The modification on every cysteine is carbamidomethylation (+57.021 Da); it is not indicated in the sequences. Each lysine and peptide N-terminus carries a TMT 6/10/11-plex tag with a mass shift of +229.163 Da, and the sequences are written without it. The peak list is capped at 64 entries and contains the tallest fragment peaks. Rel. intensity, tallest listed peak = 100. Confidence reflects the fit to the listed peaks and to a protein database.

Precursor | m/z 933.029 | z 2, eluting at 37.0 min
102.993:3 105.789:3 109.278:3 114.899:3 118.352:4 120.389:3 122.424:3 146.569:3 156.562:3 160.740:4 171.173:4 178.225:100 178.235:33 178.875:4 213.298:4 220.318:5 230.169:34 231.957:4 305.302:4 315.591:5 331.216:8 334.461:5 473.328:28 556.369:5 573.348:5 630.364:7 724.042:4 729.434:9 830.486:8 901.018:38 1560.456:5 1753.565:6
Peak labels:
473.328 → y(2) +PK
331.216 → b(1) +T
573.348 → b(3) +IE
630.364 → b(4) +G
729.434 → b(5) +V
830.486 → b(6) +T
556.369 → y(3)-CH4SO
230.169 → cleaved tag
Candidates:
* TIEGVTVTSQM(+15.99)PK | 0.99
Formula: C75[13C]8H143N17[15N]2O26S | Theoretical neutral mass: 1864.0381 Da | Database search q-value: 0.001 | From protein: AP-3 complex subunit mu-2 (Ap3m2, P53678) | Protein's organism: Rattus norvegicus | Measured neutral mass: 1864.043 Da

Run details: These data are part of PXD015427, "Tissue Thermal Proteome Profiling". Sample from Rattus norvegicus. Protease used: trypsin. The instrument in this experiment was Q Exactive; ions were fragmented by HCD.